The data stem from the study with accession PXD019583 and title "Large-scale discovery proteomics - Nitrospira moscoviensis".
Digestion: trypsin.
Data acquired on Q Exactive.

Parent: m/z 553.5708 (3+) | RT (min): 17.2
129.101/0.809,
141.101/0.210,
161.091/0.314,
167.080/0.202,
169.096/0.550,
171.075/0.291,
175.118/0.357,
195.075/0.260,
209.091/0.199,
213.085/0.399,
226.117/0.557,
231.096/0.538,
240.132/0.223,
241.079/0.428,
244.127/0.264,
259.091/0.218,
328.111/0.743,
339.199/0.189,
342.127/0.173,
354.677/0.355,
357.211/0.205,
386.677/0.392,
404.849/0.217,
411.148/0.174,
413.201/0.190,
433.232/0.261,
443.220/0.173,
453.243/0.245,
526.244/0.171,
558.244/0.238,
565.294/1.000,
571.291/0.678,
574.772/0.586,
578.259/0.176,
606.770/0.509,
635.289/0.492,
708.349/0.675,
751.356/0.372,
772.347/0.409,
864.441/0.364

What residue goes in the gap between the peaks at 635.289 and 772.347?
A difference of 137.058 is observed; it matches histidine (H), residue mass 137.059.

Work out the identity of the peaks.
175.118: y1
635.289: y6
772.347: y7
386.677: y7²⁺
443.220: y8²⁺
558.244: y10²⁺
606.770: y11²⁺
259.091: b2
571.291: y6-CH4SO
708.349: y7-CH4SO
354.677: y7-CH4SO²⁺
526.244: y10-CH4SO²⁺
574.772: y11-CH4SO²⁺
241.079: b2-H2O
342.127: b3-H2O
231.096: a2
328.111: internal PDD

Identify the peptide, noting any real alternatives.
EETSPDDIHGM(ox)NAAR (confidence 99%)
Probably co-isolated: DKLADPSYAK (2+, m/z 554.28): b2 244.127, b3 357.211, y5 565.294, y7 751.356, y8 864.441